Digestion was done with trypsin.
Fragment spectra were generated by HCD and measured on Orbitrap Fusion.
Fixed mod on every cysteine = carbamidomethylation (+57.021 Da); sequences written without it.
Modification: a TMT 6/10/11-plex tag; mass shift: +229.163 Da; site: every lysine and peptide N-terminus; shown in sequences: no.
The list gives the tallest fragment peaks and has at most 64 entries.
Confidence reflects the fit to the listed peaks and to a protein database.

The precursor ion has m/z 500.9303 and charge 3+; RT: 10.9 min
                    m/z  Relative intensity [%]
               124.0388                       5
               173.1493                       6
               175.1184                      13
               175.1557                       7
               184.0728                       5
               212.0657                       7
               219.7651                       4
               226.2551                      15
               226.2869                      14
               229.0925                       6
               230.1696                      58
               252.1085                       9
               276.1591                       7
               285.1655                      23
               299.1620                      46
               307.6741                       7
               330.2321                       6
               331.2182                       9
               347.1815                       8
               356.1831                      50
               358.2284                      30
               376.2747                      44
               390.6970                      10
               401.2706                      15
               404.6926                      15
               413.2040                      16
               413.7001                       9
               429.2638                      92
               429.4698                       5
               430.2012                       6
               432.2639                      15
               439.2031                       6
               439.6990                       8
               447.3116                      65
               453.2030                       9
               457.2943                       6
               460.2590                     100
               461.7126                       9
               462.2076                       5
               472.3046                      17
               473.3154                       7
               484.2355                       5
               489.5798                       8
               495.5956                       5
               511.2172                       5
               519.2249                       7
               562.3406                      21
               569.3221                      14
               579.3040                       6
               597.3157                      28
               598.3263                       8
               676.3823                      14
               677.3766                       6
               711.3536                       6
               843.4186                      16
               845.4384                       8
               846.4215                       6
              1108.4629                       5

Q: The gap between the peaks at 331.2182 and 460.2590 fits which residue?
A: Here the gap is 129.0408, a match for glutamate (E) with its residue mass of 129.0426.

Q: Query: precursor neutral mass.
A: A neutral mass of 1499.769 Da follows from (m/z − 1.00728) × 3.

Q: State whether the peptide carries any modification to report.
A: No modification to report.

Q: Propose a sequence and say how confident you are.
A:
- TEHNNNDAK (99%)

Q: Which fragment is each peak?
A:
- int(NN), 229.0925
- intact tag, 230.1696
- int(HN), 252.1085
- b3++, 299.1620
- b1, 331.2182
- b4-H2O++, 347.1815
- b4++, 356.1831
- y1, 376.2747
- b5-NH3++, 404.6926
- b5++, 413.2040
- a2, 432.2639
- y2, 447.3116
- b2, 460.2590
- b6-NH3++, 461.7126
- b7-NH3++, 519.2249
- y3, 562.3406
- a3, 569.3221
- b3-H2O, 579.3040
- b3, 597.3157
- y4, 676.3823
- b4, 711.3536

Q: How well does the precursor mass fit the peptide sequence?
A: With a calculated m/z of 500.9317, the error comes to -2.9 ppm.

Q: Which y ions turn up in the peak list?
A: y1, y2, y3 and y4.